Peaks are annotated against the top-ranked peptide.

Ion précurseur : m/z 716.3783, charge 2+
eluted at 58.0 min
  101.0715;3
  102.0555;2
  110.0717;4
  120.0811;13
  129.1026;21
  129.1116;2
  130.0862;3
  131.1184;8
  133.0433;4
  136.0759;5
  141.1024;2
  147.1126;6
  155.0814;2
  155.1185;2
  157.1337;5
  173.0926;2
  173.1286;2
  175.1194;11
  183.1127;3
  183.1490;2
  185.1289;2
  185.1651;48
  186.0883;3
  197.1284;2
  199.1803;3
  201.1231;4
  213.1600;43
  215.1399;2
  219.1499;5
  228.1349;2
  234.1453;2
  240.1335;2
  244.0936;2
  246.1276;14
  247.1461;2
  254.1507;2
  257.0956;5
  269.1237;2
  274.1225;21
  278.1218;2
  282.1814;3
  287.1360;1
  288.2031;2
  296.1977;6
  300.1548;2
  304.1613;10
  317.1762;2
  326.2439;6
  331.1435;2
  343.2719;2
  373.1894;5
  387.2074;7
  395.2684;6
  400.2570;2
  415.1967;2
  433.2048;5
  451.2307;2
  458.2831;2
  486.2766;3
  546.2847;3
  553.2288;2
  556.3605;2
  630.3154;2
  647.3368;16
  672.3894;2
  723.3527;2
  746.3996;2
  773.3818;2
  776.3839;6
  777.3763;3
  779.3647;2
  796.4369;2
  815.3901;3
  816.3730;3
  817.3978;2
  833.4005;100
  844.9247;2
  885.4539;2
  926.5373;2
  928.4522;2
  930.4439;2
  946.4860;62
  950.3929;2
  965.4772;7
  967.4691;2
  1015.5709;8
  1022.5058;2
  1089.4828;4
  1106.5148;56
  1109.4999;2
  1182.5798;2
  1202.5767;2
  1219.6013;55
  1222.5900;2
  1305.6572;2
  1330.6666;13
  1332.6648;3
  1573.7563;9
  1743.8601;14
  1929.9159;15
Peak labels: 175.1194 (y1), 304.1613 (y2), 433.2048 (y3), 546.2847 (y4), 647.3368 (y5), 776.3839 (y6), 833.4005 (y7), 946.4860 (y8), 1106.5148 (y9), 1219.6013 (y10), 213.1600 (b2), 326.2439 (b3), 486.2766 (b4), 287.1360 (y2-NH3), 415.1967 (y3-H2O), 630.3154 (y5-NH3), 815.3901 (y7-H2O), 816.3730 (y7-NH3), 1089.4828 (y9-NH3), 1202.5767 (y10-NH3), 185.1651 (a2), 458.2831 (a4), 197.1284 (internal TL-H2O), 215.1399 (internal TL), 246.1276 (internal LC(cam)-CO), 274.1225 (internal LC(cam)), 300.1548 (internal IGE), 331.1435 (internal C(cam)IG), 387.2074 (internal ILC(cam)), 102.0555 (Imm-E), 133.0433 (Imm-C(cam))
Candidates, best first:
1) VILC(cam)IGETLEER (0.99)
PTMs: carbamidomethylation on C4; Formula: C61H106N16O21S; Intensity explained: 65%; Bonds covered: 10 of 11; Protein's organism: Candida albicans; Observed mass: 1430.742 Da

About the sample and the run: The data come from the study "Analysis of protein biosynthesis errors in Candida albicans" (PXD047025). Species of origin: Candida albicans. Digestion protease: trypsin. Mass spectrometer used: Q Exactive.